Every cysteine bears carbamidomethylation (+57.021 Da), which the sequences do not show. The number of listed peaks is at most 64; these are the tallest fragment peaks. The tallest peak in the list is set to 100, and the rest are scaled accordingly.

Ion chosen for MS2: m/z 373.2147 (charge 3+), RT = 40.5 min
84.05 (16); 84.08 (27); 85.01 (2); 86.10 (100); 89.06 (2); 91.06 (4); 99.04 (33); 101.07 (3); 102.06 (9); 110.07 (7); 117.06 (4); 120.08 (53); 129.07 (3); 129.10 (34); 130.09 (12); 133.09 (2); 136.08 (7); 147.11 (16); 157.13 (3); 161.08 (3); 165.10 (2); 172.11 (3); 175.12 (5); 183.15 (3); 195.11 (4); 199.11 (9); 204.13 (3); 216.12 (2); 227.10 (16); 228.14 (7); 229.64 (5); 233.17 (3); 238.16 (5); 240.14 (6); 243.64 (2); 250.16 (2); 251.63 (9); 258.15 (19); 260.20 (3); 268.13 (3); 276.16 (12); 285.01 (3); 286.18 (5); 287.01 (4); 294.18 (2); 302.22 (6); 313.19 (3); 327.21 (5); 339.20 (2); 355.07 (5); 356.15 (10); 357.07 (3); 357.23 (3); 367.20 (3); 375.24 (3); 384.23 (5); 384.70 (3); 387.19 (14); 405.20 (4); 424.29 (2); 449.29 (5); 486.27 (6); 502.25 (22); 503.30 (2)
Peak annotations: 147.11 -> y1 +K, 276.16 -> y2 +E, 405.20 -> y3 +E, 502.25 -> y4 +P, 251.63 -> y4 2+, 375.24 -> b3 +FKV, 503.30 -> b4 +Q, 129.10 -> y1-H2O, 130.09 -> y1-NH3, 258.15 -> y2-H2O, 357.23 -> b3-H2O, 243.64 -> b4-NH3 2+, 199.11 -> internal-PE-CO, 227.10 -> internal-PE, 228.14 -> internal-VQ, 339.20 -> internal-QIP, 356.15 -> internal-PEE, 84.05 -> imm(E-H2O), 84.08 -> imm(K-NH3), 86.10 -> imm(L/I), 101.07 -> imm(Q), 102.06 -> imm(E), 120.08 -> imm(F)
Best hit: FKVQIPEEK (secure, 99%)
Molecular formula: C52H84N12O15
Mass error: +3.9 ppm
Share of listed intensity explained: 66%
Bonds covered: 6 of 8
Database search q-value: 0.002

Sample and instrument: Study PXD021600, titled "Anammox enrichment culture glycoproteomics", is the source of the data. Species listed for the study: Candidatus Kuenenia stuttgartensis and Candidatus Brocadia sapporoensis. Sample details: material: enrichment culture biomass. Digestion protease: trypsin. Acquisition: HCD on Q Exactive.